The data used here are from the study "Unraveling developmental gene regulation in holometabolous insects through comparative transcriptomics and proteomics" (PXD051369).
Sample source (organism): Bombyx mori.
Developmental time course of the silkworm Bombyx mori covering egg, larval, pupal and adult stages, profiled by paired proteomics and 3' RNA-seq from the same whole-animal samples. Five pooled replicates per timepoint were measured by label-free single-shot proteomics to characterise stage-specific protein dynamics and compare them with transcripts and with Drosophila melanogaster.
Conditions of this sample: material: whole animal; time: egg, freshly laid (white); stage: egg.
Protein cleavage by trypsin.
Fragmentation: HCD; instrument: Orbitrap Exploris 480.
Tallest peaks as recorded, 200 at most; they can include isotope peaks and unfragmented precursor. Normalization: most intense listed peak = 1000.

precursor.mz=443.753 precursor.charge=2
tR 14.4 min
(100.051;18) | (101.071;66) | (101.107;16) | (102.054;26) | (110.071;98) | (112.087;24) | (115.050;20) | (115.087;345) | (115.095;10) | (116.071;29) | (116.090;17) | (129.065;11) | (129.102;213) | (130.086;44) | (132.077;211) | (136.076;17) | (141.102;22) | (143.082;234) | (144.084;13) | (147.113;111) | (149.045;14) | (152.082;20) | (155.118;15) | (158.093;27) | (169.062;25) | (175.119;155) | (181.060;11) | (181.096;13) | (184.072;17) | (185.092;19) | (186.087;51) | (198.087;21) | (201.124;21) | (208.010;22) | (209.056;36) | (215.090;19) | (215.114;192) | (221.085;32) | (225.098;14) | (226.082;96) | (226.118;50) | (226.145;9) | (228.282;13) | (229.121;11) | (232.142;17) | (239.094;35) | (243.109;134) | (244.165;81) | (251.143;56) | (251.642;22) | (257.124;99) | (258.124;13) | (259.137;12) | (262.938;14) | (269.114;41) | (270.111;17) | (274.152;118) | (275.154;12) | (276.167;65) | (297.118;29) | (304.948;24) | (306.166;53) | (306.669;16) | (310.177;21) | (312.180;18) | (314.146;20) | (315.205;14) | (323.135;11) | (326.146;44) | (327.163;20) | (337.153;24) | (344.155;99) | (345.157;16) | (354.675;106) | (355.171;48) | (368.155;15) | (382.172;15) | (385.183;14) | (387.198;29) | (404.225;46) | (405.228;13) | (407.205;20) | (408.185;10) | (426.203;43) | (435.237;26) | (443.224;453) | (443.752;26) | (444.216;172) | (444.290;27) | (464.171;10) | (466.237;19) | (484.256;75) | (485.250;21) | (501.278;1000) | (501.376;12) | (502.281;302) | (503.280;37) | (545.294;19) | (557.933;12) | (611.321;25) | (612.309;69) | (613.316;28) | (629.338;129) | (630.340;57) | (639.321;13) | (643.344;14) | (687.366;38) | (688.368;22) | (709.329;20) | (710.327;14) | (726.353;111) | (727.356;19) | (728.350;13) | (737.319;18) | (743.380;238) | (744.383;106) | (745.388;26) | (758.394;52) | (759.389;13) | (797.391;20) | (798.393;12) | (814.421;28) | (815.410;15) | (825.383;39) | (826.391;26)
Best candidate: KAAATEAPK (prob. 90%)
Modified residues: none
Molecular formula: C38H67N11O13
Intensity explained: 10%
Bond coverage: 6 of 8
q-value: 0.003
Protein's organism: Bombyx mori
Measured neutral mass: 885.491 Da
Assigned peaks:
147.11  y1
244.17  y2
315.21  y3
545.29  y5
687.37  y7
758.39  y8
643.34  b7
129.10  y1-H2O
130.09  y1-NH3
101.11  a1
435.24  prec-NH3^2
443.75  prec^2
102.05  imm E
688.37  y7 13C